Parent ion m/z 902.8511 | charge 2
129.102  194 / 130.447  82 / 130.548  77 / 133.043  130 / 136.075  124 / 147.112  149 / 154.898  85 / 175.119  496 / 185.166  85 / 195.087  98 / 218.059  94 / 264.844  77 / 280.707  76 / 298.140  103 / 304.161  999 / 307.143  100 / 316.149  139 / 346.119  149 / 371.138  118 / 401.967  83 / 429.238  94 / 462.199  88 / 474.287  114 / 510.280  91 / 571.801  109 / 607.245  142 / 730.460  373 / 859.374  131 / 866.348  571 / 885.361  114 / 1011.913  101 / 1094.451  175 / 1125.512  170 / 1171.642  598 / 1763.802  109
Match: C(cam)GQDSYDIC(cam)VNGEC(cam)K (0.99)
Mass error: +0.8 ppm; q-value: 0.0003; Organism: Nematostella vectensis; Observed mass: 1803.688 Da; Residues whose order the peaks leave open: C1-G2, D4-Y6, D7-I8, C9-V10, N11-E13
Fragment matches: y(1)-H2O 129.102, a(1) 133.043, immonium Y 136.075, y(1) 147.112, b(2) 218.059, y(2) 307.143, b(3) 346.119, y(5) 607.245, y(7) 866.348, y(9) 1094.451

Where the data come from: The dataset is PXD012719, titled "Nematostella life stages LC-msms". Organism of origin: Nematostella vectensis. The digest was prepared with trypsin. The experiment used Q Exactive as its mass spectrometer. These are deconvoluted peaks, so an ion of higher charge, the precursor included, can appear at its 1+ m/z.